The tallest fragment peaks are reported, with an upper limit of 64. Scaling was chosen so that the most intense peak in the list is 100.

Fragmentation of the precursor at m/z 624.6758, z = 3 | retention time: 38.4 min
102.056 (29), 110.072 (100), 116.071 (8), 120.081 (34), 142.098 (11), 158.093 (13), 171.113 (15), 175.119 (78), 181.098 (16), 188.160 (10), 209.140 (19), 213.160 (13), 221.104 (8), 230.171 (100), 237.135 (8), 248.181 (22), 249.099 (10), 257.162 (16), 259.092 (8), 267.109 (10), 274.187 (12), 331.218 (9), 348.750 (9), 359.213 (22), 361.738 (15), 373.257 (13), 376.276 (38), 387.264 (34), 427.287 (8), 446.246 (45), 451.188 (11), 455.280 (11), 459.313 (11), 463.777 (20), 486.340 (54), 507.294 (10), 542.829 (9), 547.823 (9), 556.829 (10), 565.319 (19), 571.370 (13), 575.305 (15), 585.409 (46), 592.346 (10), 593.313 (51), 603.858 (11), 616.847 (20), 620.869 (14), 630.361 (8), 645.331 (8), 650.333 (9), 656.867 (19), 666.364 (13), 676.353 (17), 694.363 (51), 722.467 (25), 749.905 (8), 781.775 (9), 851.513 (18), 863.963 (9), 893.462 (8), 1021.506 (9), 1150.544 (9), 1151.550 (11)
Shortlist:
1. [+229.1629]-ESFTPTEEHVLVVR [near certain, 99%]
Modified residues: a TMT 6/10/11-plex tag on the N-terminus | Chemical formula: C81[13C]4H135N20[15N]O26 | Bonds covered: 11 of 13 | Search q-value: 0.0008 | Observed mass: 1871.006 Da | Order not fixed by the main ion series: P5-E7
Assigned peaks: 110.072 imm. H | 230.171 cleaved tag | 175.119 y1 | 486.340 y4 | 593.313 b3 | 694.363 b4 | 585.409 y5 | 446.246 b2 | 120.081 imm. F | 102.056 imm. E | 722.467 y6 | 359.213 b1 | 565.319 a3 | 209.140 int. HV-CO | 851.513 y7 | 676.353 b4-H2O | 257.162 y2-NH3 | 361.738 y6^2 | 575.305 b3-H2O | 213.160 int. VL | 666.364 a4 | 373.257 y3 | 158.093 y1-NH3 | 274.187 y2 | 1151.550 b8 13C | 249.099 int. EH-H2O | 267.109 int. EH | 1021.506 b7 | 331.218 a1 | 1150.544 b8 | 237.135 int. HV | 259.092 int. EE

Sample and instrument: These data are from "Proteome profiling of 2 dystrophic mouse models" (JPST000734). In terms of species, the sample is from Mus musculus. Sample conditions: strain: C57BL/6 background; material: tibialis anterior muscle; health: mixed: healthy and Duchenne muscular dystrophy models; time: 80 weeks of age; multiplexed genotypes: wild type, mdx, mdx52 (3 mice each); fraction: IEF fraction 61. Digestion of the proteins employed trypsin. Fragment spectra were generated by HCD and measured on Q Exactive.